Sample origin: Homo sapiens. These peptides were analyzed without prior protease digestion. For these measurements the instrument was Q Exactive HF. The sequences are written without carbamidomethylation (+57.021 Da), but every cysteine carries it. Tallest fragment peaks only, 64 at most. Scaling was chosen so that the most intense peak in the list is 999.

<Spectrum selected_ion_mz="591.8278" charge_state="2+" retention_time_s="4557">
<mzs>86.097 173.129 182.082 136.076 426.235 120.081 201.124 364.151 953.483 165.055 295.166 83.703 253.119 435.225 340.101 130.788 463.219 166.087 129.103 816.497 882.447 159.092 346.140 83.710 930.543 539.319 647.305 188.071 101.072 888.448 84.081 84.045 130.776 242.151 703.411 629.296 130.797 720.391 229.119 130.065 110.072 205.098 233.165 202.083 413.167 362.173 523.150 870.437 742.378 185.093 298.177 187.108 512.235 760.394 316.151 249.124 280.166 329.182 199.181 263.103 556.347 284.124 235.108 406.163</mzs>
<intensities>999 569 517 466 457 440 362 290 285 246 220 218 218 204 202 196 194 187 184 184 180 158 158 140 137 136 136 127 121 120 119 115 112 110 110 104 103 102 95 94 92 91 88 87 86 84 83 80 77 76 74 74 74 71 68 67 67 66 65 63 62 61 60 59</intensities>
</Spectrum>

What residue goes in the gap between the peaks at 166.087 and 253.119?
The difference is 87.032, which corresponds to serine (S), residue mass 87.032.

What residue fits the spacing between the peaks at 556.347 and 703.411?
They sit 147.064 apart, and that matches phenylalanine (F) (residue mass 147.068).

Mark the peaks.
y1+ +F 166.087 | y2+ +S 253.119 | b5+ 556.347 | b6+ +F 703.411 | b7+ +L 816.497 | b8+ +N 930.543 | y2-H2O+ 235.108 | y4-NH3+ 463.219 | b5-NH3+ 539.319 | imm(K-NH3) 84.081 | imm(L/I) 86.097 | imm(F) 120.081

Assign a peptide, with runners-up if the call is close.
KKIADFLNSF
Confidence: 99%
Further peaks fit a co-eluting peptide: FTDVPSIQIY, charge 2, m/z 591.81; its peaks: y1+ 182.082 | b2+ 249.124 | y2+ 295.166 | b3+ 364.151 | b6+ 647.305 | y6+ 720.391 | b7+ 760.394 | b8+ 888.448